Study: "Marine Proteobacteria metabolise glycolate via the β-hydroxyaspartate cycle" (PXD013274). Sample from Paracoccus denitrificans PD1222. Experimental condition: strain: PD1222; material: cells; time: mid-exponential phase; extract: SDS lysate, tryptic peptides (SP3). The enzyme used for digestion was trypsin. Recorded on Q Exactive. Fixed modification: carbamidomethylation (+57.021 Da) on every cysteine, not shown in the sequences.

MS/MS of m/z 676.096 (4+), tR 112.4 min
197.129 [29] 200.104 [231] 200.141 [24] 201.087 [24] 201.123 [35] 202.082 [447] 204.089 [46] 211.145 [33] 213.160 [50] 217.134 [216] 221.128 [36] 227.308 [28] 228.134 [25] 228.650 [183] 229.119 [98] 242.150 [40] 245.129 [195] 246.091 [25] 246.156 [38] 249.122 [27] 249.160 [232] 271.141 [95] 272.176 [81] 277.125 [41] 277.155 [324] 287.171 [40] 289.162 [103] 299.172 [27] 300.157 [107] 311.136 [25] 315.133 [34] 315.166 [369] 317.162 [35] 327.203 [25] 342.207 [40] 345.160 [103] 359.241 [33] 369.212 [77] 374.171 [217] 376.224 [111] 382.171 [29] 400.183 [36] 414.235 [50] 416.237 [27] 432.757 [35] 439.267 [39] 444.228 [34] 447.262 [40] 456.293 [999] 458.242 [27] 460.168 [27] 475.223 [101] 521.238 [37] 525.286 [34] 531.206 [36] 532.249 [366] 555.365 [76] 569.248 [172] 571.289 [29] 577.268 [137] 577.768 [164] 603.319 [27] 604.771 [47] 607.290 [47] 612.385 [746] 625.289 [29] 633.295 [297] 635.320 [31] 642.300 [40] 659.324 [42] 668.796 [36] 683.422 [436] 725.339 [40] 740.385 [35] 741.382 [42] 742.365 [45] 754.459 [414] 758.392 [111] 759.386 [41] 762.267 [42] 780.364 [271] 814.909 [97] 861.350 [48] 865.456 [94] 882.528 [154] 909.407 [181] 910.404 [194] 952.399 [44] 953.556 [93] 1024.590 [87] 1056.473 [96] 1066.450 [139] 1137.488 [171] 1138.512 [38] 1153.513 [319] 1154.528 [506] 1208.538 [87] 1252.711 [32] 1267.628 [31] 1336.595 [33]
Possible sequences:
1) YLVACSEENAAQLVEAAQAAGVPLAR (confidence 99%)
Modified residues: only the fixed ones
Elemental formula: C116H189N33O39S
Intensity explained: 44%
Bonds covered: 20 of 25
Protein match: Phosphoribosylformylglycinamidine synthase subunit PurL (purL, A1B943)
Species: Paracoccus denitrificans
Neutral mass: 2700.355 Da
Order not fixed by the main ion series: Y1-L2, S6-E8, V14-E15, A25-R26
Fragment matches:
ion	m/z
int(AAG)	200.104
int(AGV)	228.134
y4++	228.650
y2	246.156
a2	249.160
int(AAQ)	271.141
b2	277.155
int(AAGV)	299.172
int(VEA)	300.157
int(ENA)	315.133
y3	359.241
b3	376.224
int(EAAQ)	400.183
y4-NH3	439.267
int(LVAC)	444.228
b4	447.262
y4	456.293
int(SEEN)	460.168
y5	555.365
b5	607.290
y6	612.385
y7	683.422
y8	754.459
y9	882.528
b8	952.399
y10	953.556
y11	1024.590
b9	1066.450
b10	1137.488
b11	1208.538
y13	1252.711
b12	1336.595
Apparently also in the isolation window: SNLVGMGVIPFEFTGGENR, charge 3, m/z 675.34; its peaks: b2 202.082, y2 289.162, b3 315.166, b4 414.235, y4 475.223, y5 532.249, y6 633.295, b7 659.324, b8 758.392, y7 780.364, y8 909.407, y9 1056.473